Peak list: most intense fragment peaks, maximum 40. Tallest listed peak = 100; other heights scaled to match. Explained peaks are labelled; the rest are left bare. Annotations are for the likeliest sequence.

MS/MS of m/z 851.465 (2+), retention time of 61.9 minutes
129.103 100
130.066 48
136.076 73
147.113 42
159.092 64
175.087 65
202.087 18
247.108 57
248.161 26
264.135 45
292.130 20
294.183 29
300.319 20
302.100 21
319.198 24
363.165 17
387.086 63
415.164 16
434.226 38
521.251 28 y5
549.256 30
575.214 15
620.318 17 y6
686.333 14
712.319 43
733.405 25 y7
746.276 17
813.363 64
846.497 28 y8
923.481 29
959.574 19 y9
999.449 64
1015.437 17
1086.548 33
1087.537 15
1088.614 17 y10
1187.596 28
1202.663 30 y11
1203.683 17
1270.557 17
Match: KEEINEIILVGGMTR
Estimated confidence: 90%
Modifications: none; Calculated monoisotopic mass: 1700.9131 Da; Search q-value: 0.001; Species: Plasmodium falciparum; Measured neutral mass: 1700.915 Da; Order not fixed by the main ion series: K1-I4, G11-R15

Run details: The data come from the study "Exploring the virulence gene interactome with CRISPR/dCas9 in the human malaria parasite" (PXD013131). The specimen is from Plasmodium falciparum 3D7. Sample details: strain: 3D7. Protein digestion was performed with trypsin. MS instrument: Q Exactive HF-X | fragmentation: HCD.